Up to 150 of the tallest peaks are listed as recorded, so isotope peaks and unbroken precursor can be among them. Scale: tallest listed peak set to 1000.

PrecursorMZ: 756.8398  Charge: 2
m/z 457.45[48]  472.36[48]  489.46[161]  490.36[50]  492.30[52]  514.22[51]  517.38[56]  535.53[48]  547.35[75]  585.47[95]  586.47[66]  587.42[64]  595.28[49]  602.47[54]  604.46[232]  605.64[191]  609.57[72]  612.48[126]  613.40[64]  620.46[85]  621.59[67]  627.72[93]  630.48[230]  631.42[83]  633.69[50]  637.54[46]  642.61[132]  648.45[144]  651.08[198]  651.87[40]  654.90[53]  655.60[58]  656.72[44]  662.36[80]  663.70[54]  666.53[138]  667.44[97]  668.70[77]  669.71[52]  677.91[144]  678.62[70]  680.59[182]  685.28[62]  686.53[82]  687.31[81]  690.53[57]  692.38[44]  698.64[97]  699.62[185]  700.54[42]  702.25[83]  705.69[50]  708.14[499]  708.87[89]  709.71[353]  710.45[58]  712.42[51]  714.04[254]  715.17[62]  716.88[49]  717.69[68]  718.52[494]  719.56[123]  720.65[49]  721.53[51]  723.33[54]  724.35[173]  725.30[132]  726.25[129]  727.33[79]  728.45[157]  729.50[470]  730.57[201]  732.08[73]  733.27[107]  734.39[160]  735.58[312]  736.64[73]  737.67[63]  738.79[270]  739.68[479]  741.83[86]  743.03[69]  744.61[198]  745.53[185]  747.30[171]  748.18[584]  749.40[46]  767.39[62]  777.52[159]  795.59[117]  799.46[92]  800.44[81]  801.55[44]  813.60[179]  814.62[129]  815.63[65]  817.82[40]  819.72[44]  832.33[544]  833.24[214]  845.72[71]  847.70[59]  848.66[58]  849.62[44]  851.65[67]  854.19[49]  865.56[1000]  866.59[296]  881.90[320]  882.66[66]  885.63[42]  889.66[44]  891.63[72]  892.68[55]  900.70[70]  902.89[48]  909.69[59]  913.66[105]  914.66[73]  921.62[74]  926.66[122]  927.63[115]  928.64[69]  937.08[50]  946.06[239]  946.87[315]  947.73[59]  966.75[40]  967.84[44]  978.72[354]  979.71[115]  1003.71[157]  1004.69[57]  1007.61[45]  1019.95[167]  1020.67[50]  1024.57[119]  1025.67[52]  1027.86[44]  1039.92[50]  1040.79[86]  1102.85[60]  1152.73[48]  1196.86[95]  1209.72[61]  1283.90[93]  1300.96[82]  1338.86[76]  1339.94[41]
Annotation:
489.46 y4
604.46 y5
718.52 y6
865.56 y7
978.72 y8
1196.86 y9
1283.90 y10
642.61 y10^2
677.91 y11^2
728.45 y12^2
648.45 b6
795.59 b7
909.69 b8
1024.57 b9
1209.72 b11
1338.86 b12
517.38 b5-18
630.48 b6-18
777.52 b7-18
891.63 b8-18
1007.61 b9-17
748.18 p-18^2
490.36 y4 13C
631.42 b6-18 13C
719.56 y6 13C
866.59 y7 13C
979.71 y8 13C
1025.67 b9 13C
1339.94 b12 13C
Suggested sequence: GTASW[+31.9898]IFNDGQER - strong
Elemental formula: C64H93N19O24
Calculated monoisotopic mass: 1511.6641 Da
Precursor mass error: +0.6 ppm
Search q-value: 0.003
From protein: Cupin type-1 domain-containing protein (SELMODRAFT_159799, D8SZZ4)
Position in protein: 133-145
Protein's organism: Selaginella moellendorffii
Stretches of unproven order: G10-Q11

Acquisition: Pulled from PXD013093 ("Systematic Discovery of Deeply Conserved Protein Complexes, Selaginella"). Species: Selaginella moellendorffii. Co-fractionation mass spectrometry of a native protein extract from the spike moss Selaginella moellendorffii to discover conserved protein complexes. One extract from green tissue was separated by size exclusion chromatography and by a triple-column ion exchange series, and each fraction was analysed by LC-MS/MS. Experimental condition: run type: fraction series; material: green tissue; extract: native protein extract, size exclusion chromatography; fraction: SEC fraction 20. Enzymatic digestion was performed using trypsin. Tandem mass spectra were obtained on Orbitrap Fusion Lumos. MS2 resolution: low (0.5 m/z tolerance).